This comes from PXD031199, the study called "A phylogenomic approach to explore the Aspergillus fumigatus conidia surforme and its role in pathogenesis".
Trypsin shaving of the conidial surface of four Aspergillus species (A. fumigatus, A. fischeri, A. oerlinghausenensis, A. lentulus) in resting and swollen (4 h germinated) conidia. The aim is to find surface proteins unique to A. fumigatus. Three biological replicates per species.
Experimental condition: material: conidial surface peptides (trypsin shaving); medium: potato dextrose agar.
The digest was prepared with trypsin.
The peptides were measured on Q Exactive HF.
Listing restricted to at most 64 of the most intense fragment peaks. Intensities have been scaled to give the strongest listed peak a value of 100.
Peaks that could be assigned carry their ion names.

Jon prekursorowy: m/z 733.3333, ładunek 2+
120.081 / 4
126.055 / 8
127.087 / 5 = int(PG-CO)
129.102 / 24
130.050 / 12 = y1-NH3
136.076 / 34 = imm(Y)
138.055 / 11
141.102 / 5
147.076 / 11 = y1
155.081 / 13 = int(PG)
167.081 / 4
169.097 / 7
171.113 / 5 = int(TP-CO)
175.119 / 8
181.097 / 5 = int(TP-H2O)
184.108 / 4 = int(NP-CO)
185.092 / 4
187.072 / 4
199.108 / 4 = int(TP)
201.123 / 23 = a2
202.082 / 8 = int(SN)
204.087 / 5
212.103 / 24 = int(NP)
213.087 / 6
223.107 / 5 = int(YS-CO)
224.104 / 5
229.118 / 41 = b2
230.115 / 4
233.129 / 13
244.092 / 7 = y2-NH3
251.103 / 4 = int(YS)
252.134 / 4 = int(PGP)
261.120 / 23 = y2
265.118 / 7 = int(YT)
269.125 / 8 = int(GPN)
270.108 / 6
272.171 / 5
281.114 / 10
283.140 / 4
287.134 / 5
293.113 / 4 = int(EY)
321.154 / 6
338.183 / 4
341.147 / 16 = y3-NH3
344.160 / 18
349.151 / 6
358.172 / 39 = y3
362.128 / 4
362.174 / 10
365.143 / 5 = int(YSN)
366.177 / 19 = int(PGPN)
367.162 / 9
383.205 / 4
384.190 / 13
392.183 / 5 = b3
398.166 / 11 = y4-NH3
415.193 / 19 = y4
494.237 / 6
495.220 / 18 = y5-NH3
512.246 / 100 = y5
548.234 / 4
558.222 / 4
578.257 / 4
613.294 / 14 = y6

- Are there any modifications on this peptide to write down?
  None to report.

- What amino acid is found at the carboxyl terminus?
  Q, that is, glutamine.

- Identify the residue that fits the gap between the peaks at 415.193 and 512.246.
  Observed difference: 97.053. Matching residue: proline (P). Residue mass: 97.053.

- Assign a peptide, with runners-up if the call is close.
  VEYSNPYTPGPNQ
ID confidence: almost certain
Runners-up: none

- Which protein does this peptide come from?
  Conidial surface nicotinamide adenine dinucleotide glycohydrolase nadA (nadA, Q4WL81, Aspergillus fumigatus), residues 222 to 234 (other genes whose proteins hold it: 4).

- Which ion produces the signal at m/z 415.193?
  For m/z 415.193, the assignment is y4: the last 4 residues (GPNQ), charge 1+.

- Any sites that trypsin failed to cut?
  No missed cleavages.

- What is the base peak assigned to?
  Ion: y5. m/z: 512.246. Corresponds to the last 5 residues (PGPNQ), charge 1+.